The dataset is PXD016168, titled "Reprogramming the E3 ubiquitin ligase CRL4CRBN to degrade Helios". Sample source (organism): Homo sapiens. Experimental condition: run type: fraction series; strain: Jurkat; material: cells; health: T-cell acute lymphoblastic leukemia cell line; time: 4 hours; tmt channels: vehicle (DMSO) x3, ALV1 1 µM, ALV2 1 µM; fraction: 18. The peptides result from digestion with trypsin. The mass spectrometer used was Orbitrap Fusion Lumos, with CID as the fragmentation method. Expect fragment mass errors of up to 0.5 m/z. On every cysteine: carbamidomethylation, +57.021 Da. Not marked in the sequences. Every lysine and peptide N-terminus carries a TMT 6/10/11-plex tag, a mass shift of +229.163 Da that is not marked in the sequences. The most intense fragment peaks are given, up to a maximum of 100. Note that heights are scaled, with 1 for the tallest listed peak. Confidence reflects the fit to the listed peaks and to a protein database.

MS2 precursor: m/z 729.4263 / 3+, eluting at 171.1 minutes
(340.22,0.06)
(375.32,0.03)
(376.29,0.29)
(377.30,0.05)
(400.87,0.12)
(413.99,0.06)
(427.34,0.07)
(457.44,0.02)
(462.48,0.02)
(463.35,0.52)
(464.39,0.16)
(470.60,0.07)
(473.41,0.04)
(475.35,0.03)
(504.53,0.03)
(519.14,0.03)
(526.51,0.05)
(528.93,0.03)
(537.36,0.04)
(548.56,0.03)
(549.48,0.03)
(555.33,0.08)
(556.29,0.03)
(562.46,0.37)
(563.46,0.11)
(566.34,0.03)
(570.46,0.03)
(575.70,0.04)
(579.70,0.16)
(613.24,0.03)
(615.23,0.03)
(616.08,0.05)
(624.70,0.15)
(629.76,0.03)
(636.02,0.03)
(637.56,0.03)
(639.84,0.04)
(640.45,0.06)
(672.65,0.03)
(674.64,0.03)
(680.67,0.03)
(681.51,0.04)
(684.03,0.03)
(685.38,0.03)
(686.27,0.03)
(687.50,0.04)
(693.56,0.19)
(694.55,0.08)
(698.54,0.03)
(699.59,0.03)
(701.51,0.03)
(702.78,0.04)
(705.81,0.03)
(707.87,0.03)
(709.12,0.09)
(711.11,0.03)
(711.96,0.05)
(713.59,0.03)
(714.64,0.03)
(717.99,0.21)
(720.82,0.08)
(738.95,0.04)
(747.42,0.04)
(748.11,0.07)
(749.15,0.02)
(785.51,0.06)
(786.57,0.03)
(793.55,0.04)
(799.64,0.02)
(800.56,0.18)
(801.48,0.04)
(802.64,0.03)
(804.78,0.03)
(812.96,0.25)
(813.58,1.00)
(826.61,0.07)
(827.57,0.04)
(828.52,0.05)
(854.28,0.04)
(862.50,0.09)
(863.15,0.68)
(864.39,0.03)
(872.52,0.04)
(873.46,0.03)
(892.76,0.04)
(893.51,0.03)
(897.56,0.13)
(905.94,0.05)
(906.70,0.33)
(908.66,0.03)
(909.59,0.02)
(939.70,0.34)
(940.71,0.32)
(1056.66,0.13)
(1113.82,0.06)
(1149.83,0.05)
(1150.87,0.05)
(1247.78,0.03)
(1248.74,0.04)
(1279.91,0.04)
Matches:
- LLNQQLPIESQMVSK (prob. 0.99)
Modifications: only the fixed ones
Monoisotopic mass: 2185.2546 Da
Precursor error: +1.1 ppm
Explained intensity: 32%
Bonds covered: 10 of 14
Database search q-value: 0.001
Protein: U5 small nuclear ribonucleoprotein 200 kDa helicase (SNRNP200, O75643)
Cleavage: one end was not made by the enzyme
Order taken from the database: L1-N3, P7-I8, S10-Q11
Fragment annotation: {"y1": 376.29, "y1 M+1": 377.30, "y2": 463.35, "y2 M+1": 464.39, "y3": 562.46, "y3 M+1": 563.46, "b3": 570.46, "y9(2+)": 624.70, "y4": 693.56, "y4 M+1": 694.55, "b4": 698.54, "b12(2+)": 812.96, "b5": 826.61, "b5 M+1": 827.57, "b13(2+)": 862.50, "y6": 908.66, "b6": 939.70, "b8": 1149.83, "y9": 1247.78}